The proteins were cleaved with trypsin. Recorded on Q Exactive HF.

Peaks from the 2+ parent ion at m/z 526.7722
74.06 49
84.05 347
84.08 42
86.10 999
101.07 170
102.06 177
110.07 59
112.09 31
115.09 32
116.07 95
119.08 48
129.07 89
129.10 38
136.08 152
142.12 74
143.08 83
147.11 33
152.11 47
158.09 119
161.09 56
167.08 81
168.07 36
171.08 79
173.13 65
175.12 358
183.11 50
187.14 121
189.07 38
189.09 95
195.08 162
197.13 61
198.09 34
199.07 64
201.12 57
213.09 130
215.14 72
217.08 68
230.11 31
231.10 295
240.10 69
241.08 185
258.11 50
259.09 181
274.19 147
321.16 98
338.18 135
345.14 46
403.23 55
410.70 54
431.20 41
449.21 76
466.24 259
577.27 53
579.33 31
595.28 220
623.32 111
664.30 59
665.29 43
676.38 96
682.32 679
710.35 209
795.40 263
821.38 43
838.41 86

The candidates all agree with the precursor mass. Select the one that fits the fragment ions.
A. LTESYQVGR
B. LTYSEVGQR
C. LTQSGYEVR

Result: C, LTQSGYEVR. b and y ions matched: 3 for A, 3 for B and 7 for C.

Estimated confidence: confident
Peaks accounted for: 74.06 = imm T, 84.05 = imm E-H2O, 86.10 = imm L/I, 101.07 = imm Q, 102.06 = imm E, 112.09 = imm R-NH3, 136.08 = imm Y, 158.09 = y1-NH3, 175.12 = y1, 187.14 = a2, 197.13 = b2-H2O, 215.14 = b2, 274.19 = y2, 403.23 = y3, 410.70 = y7-H2O^2, 623.32 = y5, 710.35 = y6, 821.38 = y7-NH3, 838.41 = y7
Likely interfering peptide: EELSEQYR [z=2] - 259.09 = b2, 338.18 = y2, 466.24 = y3, 595.28 = y4, 682.32 = y5, 795.40 = y6